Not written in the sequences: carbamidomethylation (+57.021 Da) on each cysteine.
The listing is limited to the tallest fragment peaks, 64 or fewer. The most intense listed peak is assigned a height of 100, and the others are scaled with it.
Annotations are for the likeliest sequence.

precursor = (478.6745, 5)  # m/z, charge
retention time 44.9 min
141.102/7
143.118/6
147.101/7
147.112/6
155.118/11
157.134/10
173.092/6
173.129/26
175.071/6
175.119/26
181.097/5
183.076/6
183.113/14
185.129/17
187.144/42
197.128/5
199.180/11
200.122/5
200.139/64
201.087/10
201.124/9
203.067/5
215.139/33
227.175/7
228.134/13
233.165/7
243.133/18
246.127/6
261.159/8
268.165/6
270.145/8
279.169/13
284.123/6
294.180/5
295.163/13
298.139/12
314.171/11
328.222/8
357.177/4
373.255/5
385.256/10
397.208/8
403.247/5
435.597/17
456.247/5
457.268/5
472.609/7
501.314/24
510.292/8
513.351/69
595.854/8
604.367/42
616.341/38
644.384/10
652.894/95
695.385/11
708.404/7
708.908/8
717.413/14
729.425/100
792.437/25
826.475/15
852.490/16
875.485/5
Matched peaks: 175.12 y1, 385.26 y3, 513.35 y4, 729.43 y6, 826.48 y7, 604.37 y10^2, 403.25 y10^3, 652.89 y11^2, 435.60 y11^3, 717.41 y12^2, 215.14 b2, 328.22 b3, 457.27 b4, 595.85 y10-NH3^2, 644.38 y11-NH3^2, 708.40 y12-H2O^2, 197.13 b2-H2O, 510.29 b5-H2O, 695.39 b13-H2O^2, 187.14 a2, 157.13 internal AI-CO, 173.09 internal EA-CO, 173.13 internal SI-CO, 175.07 internal DS-CO, 183.08 internal EA-H2O, 183.11 internal SI-H2O, 185.13 internal AI, 199.18 internal LL-CO, 201.09 internal EA, 201.12 internal SI, 203.07 internal DS, 227.18 internal LL, 243.13 internal LE, 314.17 internal LEA, 708.91 y12-H2O^2 isotope
Top candidate: TLLEAIDSIEPPKRPTDKPLR
Probability: 99%
Mods: none
Chemical formula: C106H181N29O33
Precursor error: -0.6 ppm
Share of listed intensity explained: 67%
Backbone bonds with an ion: 11 of 20
Protein match: Elongation factor 1-alpha (A0A6B9ESN0)
Stretches of unproven order: T1-L2, A5-I9, P12-R14, T16-D17, P19-L20

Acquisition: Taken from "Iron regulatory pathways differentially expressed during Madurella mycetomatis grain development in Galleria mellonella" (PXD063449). The sample was taken from Madurella mycetomatis. Sample conditions: strain: MM55; material: mycelia; treatment: iron limitation; time: 7 days; medium: iron-deplete yeast nitrogen base with glucose and glutamine, pH 6.5; extract: SDS lysate, FASP tryptic digest. Cleavage enzyme: trypsin. Peptides were fragmented with HCD and the spectra were recorded on Q Exactive.